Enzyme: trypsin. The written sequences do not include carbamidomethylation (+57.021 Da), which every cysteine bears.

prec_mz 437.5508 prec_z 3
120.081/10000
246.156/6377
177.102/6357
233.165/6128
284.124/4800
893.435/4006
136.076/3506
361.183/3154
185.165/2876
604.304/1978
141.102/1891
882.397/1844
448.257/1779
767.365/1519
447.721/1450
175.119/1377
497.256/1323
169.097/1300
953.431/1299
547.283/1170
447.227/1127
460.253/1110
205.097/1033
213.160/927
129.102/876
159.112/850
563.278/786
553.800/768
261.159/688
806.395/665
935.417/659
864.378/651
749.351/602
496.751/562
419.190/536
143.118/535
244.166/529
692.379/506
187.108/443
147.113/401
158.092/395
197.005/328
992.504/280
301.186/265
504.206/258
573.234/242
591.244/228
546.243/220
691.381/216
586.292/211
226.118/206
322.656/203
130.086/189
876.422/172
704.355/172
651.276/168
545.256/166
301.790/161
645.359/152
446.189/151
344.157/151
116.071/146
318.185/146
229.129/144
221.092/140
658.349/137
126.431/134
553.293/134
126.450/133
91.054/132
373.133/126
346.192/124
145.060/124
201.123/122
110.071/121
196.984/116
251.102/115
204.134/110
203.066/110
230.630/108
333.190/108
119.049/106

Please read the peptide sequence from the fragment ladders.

The precursor sits at m/z 437.5508 with charge 3+, so the neutral mass is 1309.631 Da.

y series, read from the C-terminus, starting from water plus a proton (19.018):
y1 175.119: +156.101 = R
y2 246.156: +71.037 = A
y3 361.183: +115.027 = D
y4 460.253: +99.070 = V
y5 547.283: +87.030 = S
y6 604.304: +57.021 = G
y7 767.365: +163.061 = Y
y8 882.397: +115.032 = D
y9 953.431: +71.034 = A
From the final y ion to the whole peptide (MH+): 357.21 = a gap, left open

The steps fix [357.21 Da]ADYGSVDAR, where a mass stands for residues that they leave open.

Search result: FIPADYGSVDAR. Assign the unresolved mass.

Gap 357.21 -> FIP (357.205)
The whole peptide comes to 1309.630 Da, against 1309.631 measured.

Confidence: very high
Labelled peaks: 120.081 immonium F, 136.076 immonium Y, 141.102 internal PA-CO, 145.060 internal GS, 158.092 y1-NH3+, 159.112 internal SV-CO, 169.097 internal PA, 175.119 y1+, 187.108 internal SV, 221.092 internal YG, 229.129 y2-NH3+, 230.630 y4++, 233.165 a2+, 246.156 y2+, 261.159 b2+, 284.124 internal PAD, 344.157 y3-NH3+, 361.183 y3+, 460.253 y4+, 504.206 internal PADYG, 547.283 y5+, 586.292 y6-H2O+, 591.244 internal PADYGS, 604.304 y6+, 749.351 y7-H2O+, 767.365 y7+, 864.378 y8-H2O+, 882.397 y8+, 935.417 y9-H2O+, 953.431 y9+
Likely co-fragmented peptide: GFIVSDKDFGPK (3+, m/z 437.23): 147.113 y1+, 205.097 b2+, 244.166 y2+, 301.186 y3+, 448.257 y4+, 563.278 y5+, 691.381 y6+, 893.435 y8+, 992.504 y9+